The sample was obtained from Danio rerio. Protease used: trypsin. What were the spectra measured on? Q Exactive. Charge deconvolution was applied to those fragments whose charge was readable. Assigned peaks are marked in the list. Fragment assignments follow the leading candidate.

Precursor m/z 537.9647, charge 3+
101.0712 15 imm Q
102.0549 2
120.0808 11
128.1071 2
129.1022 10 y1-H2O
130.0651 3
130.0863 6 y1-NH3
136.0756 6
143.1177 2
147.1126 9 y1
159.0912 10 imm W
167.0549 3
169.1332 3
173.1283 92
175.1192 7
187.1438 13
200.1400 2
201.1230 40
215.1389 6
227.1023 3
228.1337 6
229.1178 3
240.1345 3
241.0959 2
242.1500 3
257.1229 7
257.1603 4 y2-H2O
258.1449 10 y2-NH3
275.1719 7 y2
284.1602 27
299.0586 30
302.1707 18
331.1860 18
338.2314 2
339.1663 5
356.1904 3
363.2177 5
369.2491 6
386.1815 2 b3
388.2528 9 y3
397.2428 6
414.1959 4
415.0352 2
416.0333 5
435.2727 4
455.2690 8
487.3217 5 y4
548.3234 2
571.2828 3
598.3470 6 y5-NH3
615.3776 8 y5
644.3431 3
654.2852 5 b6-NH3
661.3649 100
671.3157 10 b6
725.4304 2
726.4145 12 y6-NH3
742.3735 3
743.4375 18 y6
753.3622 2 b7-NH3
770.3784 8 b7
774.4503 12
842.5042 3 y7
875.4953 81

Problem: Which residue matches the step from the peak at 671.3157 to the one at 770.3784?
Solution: It works out to 99.0627, which fits valine (V) (residue mass 99.0684).

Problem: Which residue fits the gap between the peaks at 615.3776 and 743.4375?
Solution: The residue mass of glutamine (Q) is 128.0586, which matches the gap of 128.0599.

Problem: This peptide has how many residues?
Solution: Peptide length = 14 residues.

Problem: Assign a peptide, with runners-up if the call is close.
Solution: WAQGLDVVQQVIQK
Est. probability: 99%

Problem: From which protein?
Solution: Leucine-rich repeat-containing protein 59 (lrrc59, Q6NWG1), residues 295 to 308.